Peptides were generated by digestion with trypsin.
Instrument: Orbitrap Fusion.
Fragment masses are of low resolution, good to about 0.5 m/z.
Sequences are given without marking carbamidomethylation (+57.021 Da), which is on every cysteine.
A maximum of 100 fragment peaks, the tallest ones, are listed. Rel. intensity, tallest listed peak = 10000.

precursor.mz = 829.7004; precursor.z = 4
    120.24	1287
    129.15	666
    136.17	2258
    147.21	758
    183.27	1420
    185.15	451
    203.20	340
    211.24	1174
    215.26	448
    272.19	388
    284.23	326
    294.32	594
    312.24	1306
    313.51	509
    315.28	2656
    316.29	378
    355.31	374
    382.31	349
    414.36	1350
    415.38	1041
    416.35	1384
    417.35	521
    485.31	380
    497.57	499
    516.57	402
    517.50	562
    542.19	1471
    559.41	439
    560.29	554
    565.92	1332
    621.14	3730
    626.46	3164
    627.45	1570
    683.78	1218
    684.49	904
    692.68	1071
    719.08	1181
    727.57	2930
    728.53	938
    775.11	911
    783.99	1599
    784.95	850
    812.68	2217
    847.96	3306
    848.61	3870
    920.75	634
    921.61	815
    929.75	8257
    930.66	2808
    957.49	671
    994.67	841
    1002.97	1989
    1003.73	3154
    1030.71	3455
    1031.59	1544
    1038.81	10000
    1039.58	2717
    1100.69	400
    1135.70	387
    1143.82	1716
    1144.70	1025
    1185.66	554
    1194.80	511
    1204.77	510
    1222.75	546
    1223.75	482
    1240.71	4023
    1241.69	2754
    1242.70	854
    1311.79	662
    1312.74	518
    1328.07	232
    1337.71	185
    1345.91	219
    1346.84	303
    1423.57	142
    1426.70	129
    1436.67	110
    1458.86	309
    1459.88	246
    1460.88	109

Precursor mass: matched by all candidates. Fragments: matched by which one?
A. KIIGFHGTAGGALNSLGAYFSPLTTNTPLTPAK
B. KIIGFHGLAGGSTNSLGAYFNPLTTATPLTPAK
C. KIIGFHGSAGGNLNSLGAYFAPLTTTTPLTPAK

Result: C, KIIGFHGSAGGNLNSLGAYFAPLTTTTPLTPAK. How many b and y ions match? 15 for A, 14 for B and 27 for C.

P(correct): 0.99
Peak identities: immonium F at 120.24; y1-H2O at 129.15; immonium Y at 136.17; y1 at 147.21; y3 at 315.28; b3 at 355.31; y4 at 416.35; y4 isotope at 417.35; b17^3 at 542.19; b5 at 559.41; b18^3 at 565.92; y12^2 at 621.14; y6 at 626.46; y6 isotope at 627.45; y7 at 727.57; y7 isotope at 728.53; b16-H2O^2 at 775.11; b16^2 at 783.99; b17^2 at 812.68; b18^2 at 847.96; b19-H2O^2 at 920.75; b19^2 or y9 at 929.75; b20^2 at 1002.97; y10 at 1030.71; y10 isotope at 1031.59; b21^2 at 1038.81; y11 or b23^2 at 1143.82; y12-H2O at 1222.75; y12 at 1240.71; y12 isotope at 1241.69; y13 at 1311.79; y13 isotope at 1312.74; b27^2 at 1345.91; y14 at 1458.86; y14 isotope at 1459.88